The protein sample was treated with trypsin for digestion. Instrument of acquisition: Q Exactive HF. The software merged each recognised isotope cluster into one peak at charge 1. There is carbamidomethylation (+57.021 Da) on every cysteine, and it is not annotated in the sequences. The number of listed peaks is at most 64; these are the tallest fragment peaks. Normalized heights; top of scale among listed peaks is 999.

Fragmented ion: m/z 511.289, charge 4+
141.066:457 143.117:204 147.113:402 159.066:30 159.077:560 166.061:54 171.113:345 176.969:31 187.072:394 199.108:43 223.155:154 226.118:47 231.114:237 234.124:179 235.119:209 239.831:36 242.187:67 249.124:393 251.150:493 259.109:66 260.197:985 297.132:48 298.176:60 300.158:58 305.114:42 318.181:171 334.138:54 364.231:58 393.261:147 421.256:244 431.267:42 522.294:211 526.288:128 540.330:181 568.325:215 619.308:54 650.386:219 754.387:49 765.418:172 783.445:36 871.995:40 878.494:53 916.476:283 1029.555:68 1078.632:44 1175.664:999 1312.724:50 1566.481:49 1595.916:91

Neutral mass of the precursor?
Subtract 1.00728 from the m/z and multiply the result by 4: 2041.127 Da.

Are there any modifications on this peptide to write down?
No, none.

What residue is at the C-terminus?
Lysine, i.e. K.

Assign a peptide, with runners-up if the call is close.
IGEFGILHPTVLDKFDLK - secure, 99%

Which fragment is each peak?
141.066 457 unknown
143.117 204 a2
147.113 402 y1
159.066 30 unknown
159.077 560 internal GE-CO
166.061 54 unknown
171.113 345 b2
176.969 31 unknown
187.072 394 internal GE
199.108 43 internal PT
223.155 154 internal LH-CO
226.118 47 unknown
231.114 237 unknown
234.124 179 unknown
235.119 209 internal HP
239.831 36 unknown
242.187 67 y2-H2O
249.124 393 unknown
251.150 493 internal LH
259.109 66 unknown
260.197 985 y2
297.132 48 unknown
298.176 60 internal PTV
300.158 58 b3
305.114 42 unknown
318.181 171 internal FGI
334.138 54 internal GEF
364.231 58 unknown
393.261 147 unknown
421.256 244 internal GILH
431.267 42 internal FGIL
522.294 211 y4
526.288 128 internal PTVLD
540.330 181 unknown
568.325 215 unknown
619.308 54 unknown
650.386 219 y5
754.387 49 unknown
765.418 172 y6
783.445 36 unknown
871.995 40 y15^2
878.494 53 y7
916.476 283 unknown
1029.555 68 unknown
1078.632 44 unknown
1175.664 999 y10
1312.724 50 y11
1566.481 49 unknown
1595.916 91 y14

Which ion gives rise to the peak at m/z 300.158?
The annotation at m/z 300.158 is b3, which stands for the first 3 residues (IGE), charge 1+.

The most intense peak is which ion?
The ion y10 gives the peak at m/z 1175.664; it corresponds to the last 10 residues (PTVLDKFDLK), charge 1+.